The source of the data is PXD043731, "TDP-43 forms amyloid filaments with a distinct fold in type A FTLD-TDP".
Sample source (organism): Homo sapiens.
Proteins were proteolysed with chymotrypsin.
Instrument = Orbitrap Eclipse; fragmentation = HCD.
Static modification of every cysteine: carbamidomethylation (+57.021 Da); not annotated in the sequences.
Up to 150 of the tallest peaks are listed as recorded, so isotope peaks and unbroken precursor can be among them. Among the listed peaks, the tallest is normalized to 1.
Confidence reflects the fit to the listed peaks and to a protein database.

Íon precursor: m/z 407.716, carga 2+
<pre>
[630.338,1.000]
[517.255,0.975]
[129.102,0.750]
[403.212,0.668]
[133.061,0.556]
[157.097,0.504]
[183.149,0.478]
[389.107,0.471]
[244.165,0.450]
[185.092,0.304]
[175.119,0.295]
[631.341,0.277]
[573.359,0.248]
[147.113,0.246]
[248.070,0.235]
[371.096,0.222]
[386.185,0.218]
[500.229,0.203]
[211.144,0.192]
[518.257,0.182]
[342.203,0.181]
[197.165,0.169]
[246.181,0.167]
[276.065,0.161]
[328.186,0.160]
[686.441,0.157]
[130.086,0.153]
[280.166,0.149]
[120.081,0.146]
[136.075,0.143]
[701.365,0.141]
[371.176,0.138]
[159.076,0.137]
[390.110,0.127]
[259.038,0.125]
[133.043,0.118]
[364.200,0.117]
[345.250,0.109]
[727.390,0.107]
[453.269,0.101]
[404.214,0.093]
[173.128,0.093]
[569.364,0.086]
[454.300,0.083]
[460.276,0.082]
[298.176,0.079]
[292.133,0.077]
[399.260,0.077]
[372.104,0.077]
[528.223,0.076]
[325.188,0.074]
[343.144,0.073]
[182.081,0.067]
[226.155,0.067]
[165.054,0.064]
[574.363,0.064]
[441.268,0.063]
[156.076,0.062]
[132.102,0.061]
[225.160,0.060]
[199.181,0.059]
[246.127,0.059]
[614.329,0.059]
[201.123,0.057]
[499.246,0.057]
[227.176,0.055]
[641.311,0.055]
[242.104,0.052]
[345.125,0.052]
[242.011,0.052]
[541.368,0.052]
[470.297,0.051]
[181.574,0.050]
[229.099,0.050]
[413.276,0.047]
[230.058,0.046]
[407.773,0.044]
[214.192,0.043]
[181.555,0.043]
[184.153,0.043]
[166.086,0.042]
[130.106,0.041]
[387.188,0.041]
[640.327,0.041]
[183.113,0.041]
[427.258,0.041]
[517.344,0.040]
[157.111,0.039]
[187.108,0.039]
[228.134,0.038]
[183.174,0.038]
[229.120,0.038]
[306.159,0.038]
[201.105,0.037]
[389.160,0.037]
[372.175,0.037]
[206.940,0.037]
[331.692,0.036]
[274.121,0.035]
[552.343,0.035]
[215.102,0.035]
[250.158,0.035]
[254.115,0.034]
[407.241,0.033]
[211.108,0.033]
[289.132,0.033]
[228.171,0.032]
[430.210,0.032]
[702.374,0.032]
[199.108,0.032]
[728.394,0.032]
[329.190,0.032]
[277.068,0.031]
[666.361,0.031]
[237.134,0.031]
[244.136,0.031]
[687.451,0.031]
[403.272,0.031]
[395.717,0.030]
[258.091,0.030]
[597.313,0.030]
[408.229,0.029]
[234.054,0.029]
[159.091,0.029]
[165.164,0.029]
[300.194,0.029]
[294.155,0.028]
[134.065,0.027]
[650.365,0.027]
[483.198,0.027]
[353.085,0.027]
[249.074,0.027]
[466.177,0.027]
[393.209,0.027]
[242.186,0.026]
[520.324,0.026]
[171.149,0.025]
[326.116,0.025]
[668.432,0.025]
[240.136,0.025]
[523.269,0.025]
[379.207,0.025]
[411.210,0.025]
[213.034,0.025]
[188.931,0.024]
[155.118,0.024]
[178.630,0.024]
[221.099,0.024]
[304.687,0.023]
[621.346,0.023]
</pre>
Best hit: SPLNPMR (firm)
Modifications: none; Chemical formula: C34H59N11O10S; Share of listed intensity explained: 35%; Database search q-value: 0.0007; Source protein: Heterogeneous nuclear ribonucleoprotein H2 (HNRNPH2, P55795); Organism: Homo sapiens; Precursor neutral mass: 813.417 Da; Residues whose order the peaks leave open: none
Peak assignments: 157.097 (a2) | 175.119 (y1) | 185.092 (b2) | 280.166 (b3-H2O) | 289.132 (y2-NH3) | 298.176 (b3) | 306.159 (y2) | 325.188 (int PLN) | 343.144 (int NPM) | 364.200 (y6++) | 386.185 (y3-NH3) | 387.188 (y3-NH3 iso1) | 403.212 (y3) | 404.214 (y3 iso1) | 499.246 (y4-H2O) | 500.229 (y4-NH3) | 517.255 (y4) | 518.257 (y4 iso1) | 630.338 (y5) | 631.341 (y5 iso1) | 727.390 (y6) | 728.394 (y6 iso1)